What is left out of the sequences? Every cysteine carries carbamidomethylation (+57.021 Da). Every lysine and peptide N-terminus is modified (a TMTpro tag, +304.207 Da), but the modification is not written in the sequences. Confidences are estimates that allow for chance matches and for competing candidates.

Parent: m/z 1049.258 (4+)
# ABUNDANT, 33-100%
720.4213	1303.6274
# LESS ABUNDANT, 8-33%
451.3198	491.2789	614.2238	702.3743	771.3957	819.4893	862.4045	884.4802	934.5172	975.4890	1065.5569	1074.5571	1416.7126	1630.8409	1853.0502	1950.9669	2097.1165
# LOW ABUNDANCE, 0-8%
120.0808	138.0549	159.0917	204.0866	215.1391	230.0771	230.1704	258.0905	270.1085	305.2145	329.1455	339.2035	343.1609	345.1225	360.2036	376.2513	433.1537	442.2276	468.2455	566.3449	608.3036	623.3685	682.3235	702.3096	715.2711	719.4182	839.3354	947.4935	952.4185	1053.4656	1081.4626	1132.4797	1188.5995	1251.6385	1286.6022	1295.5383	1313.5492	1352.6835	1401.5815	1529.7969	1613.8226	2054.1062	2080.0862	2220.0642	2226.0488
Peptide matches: {"ADPNCIVNDLLTPCSPGDPGAIEMTWMDVPGDK": "secure, 99%"}
Modified residues: only the fixed ones
Calculated monoisotopic mass: 4193.0075 Da
Share of listed intensity explained: 77%
Source protein: Vacuolar protein sorting 4 homolog B (Vps4b, A0ABK0L781)
Protein positions: 388-420
Species: Rattus norvegicus
Precursor neutral mass: 4193.003 Da
Residues the ladder does not order: P3-N4, P13-S15, P16-D18, P19-M24
Marked peaks: {"y4": 720.4213, "b9": 1303.6274, "b5": 862.4045, "b7": 1074.5571, "b6": 975.4890, "b2": 491.2789, "internal-PCSPGD": 614.2238, "y1": 451.3198, "b12": 1630.8409, "b10": 1416.7126, "y6": 934.5172, "y5": 819.4893, "b4": 702.3743, "y7": 1065.5569, "y15": 1950.9669, "immonium W": 159.0917, "b11": 1529.7969, "internal-VND": 329.1455, "y3": 623.3685, "internal-PCS": 345.1225, "a6": 947.4935, "internal-PC": 258.0905, "y8": 1251.6385, "b8": 1188.5995, "b12-NH3": 1613.8226, "y9": 1352.6835, "y2": 566.3449, "internal-NDL": 343.1609, "internal-PGAIE": 468.2455, "b18-H2O": 2226.0488, "internal-PGD": 270.1085, "internal-WMD": 433.1537, "b9-NH3": 1286.6022, "y18": 2220.0642, "b1": 376.2513, "internal-PGAI": 339.2035, "internal-ND": 230.0771, "intact tag": 305.2145, "internal-LT": 215.1391, "internal-IVND": 442.2276}

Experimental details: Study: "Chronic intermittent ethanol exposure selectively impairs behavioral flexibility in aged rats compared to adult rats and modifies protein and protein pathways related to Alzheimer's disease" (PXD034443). Derived from Rattus norvegicus. Sample details: material: hippocampus; time: young adult (8 weeks old at start); tmt mix: ethanol gavage and water gavage rats; fraction: 23. Proteolysis was carried out with trypsin. The instrument was Q Exactive HF.